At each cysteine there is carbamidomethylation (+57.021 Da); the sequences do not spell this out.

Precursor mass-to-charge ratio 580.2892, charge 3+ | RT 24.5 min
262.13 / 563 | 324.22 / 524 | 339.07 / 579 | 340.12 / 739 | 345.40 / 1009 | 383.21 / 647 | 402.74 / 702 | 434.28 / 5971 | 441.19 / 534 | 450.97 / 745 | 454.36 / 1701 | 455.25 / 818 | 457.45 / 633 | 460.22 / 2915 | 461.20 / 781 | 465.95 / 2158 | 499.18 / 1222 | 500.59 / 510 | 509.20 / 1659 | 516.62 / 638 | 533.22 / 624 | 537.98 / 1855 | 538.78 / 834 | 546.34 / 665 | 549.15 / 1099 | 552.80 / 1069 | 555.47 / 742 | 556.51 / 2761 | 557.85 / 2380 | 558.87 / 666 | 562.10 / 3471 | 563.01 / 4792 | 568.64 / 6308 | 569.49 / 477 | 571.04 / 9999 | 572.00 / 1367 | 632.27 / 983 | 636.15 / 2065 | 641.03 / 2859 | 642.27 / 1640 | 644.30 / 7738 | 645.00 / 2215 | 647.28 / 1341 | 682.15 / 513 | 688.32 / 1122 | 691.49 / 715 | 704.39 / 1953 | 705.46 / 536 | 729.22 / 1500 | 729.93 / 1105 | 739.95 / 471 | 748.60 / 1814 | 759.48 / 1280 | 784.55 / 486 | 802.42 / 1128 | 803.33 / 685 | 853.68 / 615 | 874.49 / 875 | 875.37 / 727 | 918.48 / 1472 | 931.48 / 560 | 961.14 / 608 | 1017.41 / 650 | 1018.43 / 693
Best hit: ENNTVHLQVGNVGDSR
Confidence: 99%
PTMs: none | Formula: C70H115N25O27 | Precursor error: +3.6 ppm | Share of listed intensity explained: 27% | Cleavages seen: 9 of 15 | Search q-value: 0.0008 | Taxon: Trypanosoma brucei | Measured neutral mass: 1737.846 Da | Order not fixed by the main ion series: E1-N2, V5-L7, Q8-V9, G13-D14, S15-R16
Fragment assignments: 262.13 [y2] | 434.28 [y4] | 533.22 [y5] | 647.28 [y6] | 324.22 [y6(2+)] | 704.39 [y7] | 931.48 [y9] | 641.03 [y12(2+)] | 691.49 [y13(2+)] | 748.60 [y14(2+)] | 340.12 [b3-18] | 441.19 [b4-18] | 918.48 [b8-18] | 644.30 [b12-18(2+)] | 705.46 [y7 isotope]

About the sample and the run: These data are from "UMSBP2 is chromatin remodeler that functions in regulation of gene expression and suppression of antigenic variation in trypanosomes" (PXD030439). Sample origin: Trypanosoma brucei. Sample details: material: cell lysate; treatment: affinity pull-down with TbUMSBP2 bait; extract: high-salt eluate, SDS-PAGE gel band, tryptic digest. Enzyme: trypsin. Measured on LTQ Orbitrap (CID). The fragment scans are low resolution (about ±0.5 m/z).